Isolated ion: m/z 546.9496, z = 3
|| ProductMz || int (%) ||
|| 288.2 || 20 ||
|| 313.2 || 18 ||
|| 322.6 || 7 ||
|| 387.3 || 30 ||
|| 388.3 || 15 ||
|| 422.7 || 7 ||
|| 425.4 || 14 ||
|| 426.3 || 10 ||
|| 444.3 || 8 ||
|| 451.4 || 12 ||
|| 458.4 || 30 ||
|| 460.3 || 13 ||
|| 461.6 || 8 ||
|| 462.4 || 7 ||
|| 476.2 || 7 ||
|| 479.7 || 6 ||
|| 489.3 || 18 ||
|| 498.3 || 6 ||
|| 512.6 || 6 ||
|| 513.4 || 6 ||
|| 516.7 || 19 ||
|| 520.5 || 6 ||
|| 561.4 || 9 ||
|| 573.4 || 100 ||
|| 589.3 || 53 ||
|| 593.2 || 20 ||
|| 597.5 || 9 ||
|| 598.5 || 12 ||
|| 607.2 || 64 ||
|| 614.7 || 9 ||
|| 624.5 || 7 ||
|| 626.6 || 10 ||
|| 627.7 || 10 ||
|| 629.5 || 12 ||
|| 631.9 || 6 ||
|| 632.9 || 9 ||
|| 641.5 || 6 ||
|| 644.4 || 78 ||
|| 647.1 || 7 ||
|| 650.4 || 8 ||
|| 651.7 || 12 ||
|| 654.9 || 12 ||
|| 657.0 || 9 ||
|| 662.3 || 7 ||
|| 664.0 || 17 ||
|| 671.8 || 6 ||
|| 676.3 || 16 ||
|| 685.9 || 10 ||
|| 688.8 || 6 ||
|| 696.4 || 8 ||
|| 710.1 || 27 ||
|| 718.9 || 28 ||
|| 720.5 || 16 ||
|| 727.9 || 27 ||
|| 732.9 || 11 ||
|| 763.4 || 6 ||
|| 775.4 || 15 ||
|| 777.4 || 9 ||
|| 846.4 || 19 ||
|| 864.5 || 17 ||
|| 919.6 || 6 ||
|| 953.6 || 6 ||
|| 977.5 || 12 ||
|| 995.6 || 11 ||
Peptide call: AIQLYMGSMADAVIR (confident, 99%)
Modifications: none | Molecular formula: C71H119N19O21S2 | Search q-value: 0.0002 | Order not shown by the fragments: A1-I2
Explained peaks: 288.2 = y2; 313.2 = b3; 387.3 = y3; 458.4 = y4; 460.3 = y9++; 489.3 = b9-H2O++; 498.3 = b9++; 573.4 = y5; 589.3 = b5; 598.5 = y11-H2O++; 607.2 = y11++; 644.4 = y6; 664.0 = y12++; 676.3 = b13++; 720.5 = b6; 727.9 = y13++; 732.9 = b14++; 775.4 = y7; 777.4 = b7; 846.4 = b8-H2O; 864.5 = b8; 919.6 = y9; 977.5 = b9-H2O; 995.6 = b9

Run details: The protein sample was treated with trypsin for digestion. Fragments were measured at unit resolution, so match them within 0.5 m/z.